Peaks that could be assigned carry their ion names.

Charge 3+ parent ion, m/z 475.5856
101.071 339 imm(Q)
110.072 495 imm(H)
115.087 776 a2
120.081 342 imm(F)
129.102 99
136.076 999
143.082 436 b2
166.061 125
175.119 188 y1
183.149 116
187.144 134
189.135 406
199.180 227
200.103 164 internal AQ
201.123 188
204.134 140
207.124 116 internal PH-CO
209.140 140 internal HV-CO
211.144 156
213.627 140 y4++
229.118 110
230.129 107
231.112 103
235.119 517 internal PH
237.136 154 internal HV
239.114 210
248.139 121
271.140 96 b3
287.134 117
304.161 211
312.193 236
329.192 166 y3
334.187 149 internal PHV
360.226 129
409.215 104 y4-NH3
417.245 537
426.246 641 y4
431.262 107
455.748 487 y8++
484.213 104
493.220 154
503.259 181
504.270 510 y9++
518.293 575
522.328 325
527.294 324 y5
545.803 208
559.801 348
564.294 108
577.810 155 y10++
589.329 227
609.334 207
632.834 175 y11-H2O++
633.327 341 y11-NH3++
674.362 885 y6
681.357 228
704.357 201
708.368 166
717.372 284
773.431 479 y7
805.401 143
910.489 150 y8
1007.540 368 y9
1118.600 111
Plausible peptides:
- AAQFPHVFTPPGR | secure
Formula: C67H97N19O16
Calculated mass: 1423.7361 Da
Error: -0.8 ppm
Intensity explained: 52%
Backbone bonds with an ion: 10 of 12
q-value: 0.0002

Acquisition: The specimen is from Methylocystis hydrogenophila. The digest was prepared with trypsin. Instrument = Q Exactive.